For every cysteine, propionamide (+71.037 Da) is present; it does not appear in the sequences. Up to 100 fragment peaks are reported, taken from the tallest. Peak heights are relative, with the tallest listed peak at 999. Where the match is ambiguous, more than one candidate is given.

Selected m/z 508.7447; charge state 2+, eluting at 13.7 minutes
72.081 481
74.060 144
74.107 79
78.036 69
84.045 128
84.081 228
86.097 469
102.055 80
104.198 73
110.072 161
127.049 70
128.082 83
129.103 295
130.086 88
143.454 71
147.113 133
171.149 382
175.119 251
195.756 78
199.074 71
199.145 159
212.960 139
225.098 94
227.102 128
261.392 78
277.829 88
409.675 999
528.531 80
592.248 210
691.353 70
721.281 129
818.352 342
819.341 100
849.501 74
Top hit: VVPENCER, 0.98
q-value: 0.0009
Precursor neutral mass: 1015.475 Da
Peak assignments: 175.12: y1, 592.25: y4, 721.28: y5, 818.35: y6, 409.68: y6^2, 199.15: b2, 171.15: a2, 227.10: int PE, 72.08: Imm-V, 84.05: Imm-E-H2O, 102.06: Imm-E

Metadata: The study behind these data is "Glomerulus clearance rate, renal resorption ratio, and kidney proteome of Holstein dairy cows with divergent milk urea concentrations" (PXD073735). Sample from Bos taurus. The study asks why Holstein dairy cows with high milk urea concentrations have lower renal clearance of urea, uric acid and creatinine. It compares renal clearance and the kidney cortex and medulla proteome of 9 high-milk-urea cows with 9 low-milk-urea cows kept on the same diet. Experimental condition: strain: German Holstein; material: kidney cortex and medulla; medium: total mixed ration, 15% crude protein. Digestion of the proteins employed trypsin. MS used: Q Exactive HF.